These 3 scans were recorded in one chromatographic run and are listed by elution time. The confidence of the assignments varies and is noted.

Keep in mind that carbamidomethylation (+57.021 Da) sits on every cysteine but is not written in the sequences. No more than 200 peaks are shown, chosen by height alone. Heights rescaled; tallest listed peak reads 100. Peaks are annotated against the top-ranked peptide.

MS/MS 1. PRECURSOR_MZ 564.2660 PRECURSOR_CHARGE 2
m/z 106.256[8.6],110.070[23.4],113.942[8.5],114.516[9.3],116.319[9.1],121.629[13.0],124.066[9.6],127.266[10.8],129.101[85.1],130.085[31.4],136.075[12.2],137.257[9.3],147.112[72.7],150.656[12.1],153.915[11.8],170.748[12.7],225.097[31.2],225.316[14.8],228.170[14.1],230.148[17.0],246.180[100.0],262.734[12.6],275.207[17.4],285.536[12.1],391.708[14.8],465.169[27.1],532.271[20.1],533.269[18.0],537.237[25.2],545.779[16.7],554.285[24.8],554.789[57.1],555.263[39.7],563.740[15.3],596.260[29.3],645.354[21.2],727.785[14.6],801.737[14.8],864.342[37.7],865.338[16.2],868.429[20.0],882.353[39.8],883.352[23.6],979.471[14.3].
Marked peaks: 147.11 is y_1, 246.18 is y_2, 532.27 is y_5, 645.35 is y_6, 391.71 is y_7++, 596.26 is b_5, 882.35 is b_8, 129.10 is y_1-H2O, 130.09 is y_1-NH3, 228.17 is y_2-H2O, 465.17 is b_4-H2O, 864.34 is b_8-H2O, 555.26 is precursor-H2O++, 110.07 is immonium H, 865.34 is b_8-H2O isotope, 883.35 is b_8 isotope
ID: ESEHLNGDVK [probable]

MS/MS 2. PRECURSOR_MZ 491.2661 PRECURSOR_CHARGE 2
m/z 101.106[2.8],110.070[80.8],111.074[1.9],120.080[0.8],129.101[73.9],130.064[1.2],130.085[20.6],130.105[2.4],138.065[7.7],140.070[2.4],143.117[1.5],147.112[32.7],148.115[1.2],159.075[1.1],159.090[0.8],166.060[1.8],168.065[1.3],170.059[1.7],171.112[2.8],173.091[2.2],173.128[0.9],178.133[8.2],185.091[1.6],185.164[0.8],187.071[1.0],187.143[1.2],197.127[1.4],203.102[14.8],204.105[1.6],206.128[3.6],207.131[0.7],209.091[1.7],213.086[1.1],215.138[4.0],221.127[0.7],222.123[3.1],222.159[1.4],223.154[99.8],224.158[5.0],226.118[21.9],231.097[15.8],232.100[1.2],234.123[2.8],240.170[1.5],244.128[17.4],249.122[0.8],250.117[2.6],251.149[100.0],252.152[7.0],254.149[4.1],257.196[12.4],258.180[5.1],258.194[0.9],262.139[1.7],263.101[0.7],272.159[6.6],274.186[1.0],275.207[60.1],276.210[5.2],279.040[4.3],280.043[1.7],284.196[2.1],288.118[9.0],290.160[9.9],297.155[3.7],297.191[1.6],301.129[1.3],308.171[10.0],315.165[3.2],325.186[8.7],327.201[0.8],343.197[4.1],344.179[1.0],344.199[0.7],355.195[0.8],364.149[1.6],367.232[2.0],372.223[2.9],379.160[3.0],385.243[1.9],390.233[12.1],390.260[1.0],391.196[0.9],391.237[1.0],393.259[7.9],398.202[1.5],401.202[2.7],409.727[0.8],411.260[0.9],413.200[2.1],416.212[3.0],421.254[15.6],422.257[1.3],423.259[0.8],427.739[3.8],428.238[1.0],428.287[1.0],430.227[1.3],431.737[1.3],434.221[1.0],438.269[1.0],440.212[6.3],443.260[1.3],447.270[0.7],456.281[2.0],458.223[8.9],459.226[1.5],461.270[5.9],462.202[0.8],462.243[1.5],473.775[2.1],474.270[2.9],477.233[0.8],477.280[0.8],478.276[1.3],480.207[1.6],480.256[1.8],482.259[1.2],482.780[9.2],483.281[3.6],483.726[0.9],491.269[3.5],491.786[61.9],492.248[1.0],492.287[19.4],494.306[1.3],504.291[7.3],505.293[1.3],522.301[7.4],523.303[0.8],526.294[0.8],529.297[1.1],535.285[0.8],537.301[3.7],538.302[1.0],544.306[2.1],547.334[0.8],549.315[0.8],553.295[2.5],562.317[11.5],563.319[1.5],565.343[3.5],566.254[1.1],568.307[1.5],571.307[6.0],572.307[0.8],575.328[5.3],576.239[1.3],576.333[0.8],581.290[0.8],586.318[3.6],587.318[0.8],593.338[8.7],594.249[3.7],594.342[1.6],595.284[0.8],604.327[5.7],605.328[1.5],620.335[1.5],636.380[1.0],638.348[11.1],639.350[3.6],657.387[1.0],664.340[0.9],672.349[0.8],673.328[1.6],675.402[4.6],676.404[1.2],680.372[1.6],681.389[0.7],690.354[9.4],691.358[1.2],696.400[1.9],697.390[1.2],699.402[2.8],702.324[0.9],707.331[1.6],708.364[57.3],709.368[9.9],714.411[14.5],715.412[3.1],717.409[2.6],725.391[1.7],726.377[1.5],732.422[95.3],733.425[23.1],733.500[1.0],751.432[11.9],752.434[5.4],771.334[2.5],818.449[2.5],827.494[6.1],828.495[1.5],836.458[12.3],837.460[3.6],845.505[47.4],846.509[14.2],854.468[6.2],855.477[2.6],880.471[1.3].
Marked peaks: 147.11 is y_1, 275.21 is y_2, 390.23 is y_3, 537.30 is y_4, 638.35 is y_5, 751.43 is y_6, 880.47 is y_7, 231.10 is b_2, 344.18 is b_3, 129.10 is y_1-H2O, 130.09 is y_1-NH3, 257.20 is y_2-H2O, 258.18 is y_2-NH3, 372.22 is y_3-H2O, 620.34 is y_5-H2O, 431.74 is y_7-H2O++, 213.09 is b_2-H2O, 203.10 is a_2, 482.26 is precursor-H2O++, 101.11 is immonium K, 120.08 is immonium F, 130.11 is y_1-H2O isotope, 148.12 is y_1 isotope, 204.11 is a_2 isotope, 232.10 is b_2 isotope, 276.21 is y_2 isotope, 391.24 is y_3 isotope, 538.30 is y_4 isotope, 639.35 is y_5 isotope, 752.43 is y_6 isotope
ID: TEITFDKK [probable]

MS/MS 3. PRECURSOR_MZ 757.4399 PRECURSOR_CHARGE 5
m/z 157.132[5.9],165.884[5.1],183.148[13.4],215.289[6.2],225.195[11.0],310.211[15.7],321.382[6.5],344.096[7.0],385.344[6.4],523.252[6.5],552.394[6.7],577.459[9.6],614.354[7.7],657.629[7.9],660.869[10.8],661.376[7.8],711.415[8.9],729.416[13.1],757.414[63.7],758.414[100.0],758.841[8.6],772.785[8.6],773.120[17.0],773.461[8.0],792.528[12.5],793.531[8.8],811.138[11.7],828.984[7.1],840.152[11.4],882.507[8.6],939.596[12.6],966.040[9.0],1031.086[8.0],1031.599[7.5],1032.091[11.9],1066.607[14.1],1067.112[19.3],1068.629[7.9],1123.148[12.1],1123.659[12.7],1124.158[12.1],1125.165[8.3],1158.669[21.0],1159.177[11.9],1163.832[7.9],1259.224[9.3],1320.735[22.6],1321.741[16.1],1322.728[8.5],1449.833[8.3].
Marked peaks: 1320.74 is y_11, 660.87 is y_11++, 1031.09 is y_17++, 1066.61 is y_18++, 711.42 is y_18+++, 1123.15 is y_19++, 1158.67 is y_20++, 772.79 is y_20+++, 792.53 is b_8, 939.60 is b_9, 1068.63 is b_10, 966.04 is y_16-NH3++, 1449.83 is b_14-H2O, 310.21 is int(PIV), 661.38 is y_11++ isotope, 773.12 is y_20+++ isotope, 773.46 is y_20+++ 2nd isotope, 793.53 is b_8 isotope, 1067.11 is y_18++ isotope, 1123.66 is y_19++ isotope, 1124.16 is y_19++ 2nd isotope, 1159.18 is y_20++ isotope, 1321.74 is y_11 isotope
ID: KLPIVIGAFEAQSIAIALEKEIKPPRPLTHDLFK [possible]

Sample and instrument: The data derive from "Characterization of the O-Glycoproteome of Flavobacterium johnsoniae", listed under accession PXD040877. The sample derives from Flavobacterium johnsoniae UW101. The study characterises the O-glycoproteome of the gliding Bacteroidota bacterium Flavobacterium johnsoniae, identifying glycosylation sites and the major glycan structure. Cells were fractionated into membrane (cell envelope), soluble and culture fluid fractions. Each fraction was separated by SDS-PAGE into 12 bands and analysed. Conditions of this sample: strain: UW101; material: soluble fraction; extract: SDS-PAGE gel bands, trypsin digest. Proteolytic enzyme: trypsin. Recorded on Orbitrap Fusion Lumos.